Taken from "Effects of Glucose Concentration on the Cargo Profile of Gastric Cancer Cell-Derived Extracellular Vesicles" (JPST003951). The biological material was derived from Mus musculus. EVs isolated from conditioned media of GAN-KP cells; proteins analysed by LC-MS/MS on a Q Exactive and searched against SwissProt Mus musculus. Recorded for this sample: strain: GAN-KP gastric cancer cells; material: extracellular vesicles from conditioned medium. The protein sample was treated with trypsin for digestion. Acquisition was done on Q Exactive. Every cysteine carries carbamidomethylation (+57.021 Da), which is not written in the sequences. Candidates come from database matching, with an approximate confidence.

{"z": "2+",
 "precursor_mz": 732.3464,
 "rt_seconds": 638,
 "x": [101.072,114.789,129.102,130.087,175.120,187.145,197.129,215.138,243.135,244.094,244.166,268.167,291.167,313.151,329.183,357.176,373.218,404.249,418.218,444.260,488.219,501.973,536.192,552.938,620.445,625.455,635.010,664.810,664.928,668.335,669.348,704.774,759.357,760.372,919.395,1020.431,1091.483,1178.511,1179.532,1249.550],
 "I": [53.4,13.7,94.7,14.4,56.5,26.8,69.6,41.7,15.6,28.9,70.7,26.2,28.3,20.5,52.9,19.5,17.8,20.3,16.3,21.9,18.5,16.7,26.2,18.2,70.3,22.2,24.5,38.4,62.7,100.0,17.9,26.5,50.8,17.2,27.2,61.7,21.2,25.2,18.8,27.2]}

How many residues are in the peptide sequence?
14 residues in total.

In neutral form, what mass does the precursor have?
Applying (m/z − 1.00728) × 2 yields 1462.678 Da.

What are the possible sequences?
ITASATCGEEAPTR
Confidence: near certain, 99%

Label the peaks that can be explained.
- 175.120: y(1)
- 187.145: a(2)
- 197.129: b(2)-H2O
- 215.138: b(2)
- 268.167: b(3)-H2O
- 373.218: y(3)
- 444.260: y(4)
- 759.357: y(7)
- 919.395: y(8)
- 1020.431: b(10)
- 1091.483: b(11)
- 1178.511: y(11)
- 1249.550: y(12)

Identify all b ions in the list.
b2, b10 and b11.

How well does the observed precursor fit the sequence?
Since the calculated m/z is 732.3434, the error works out to +4.1 ppm.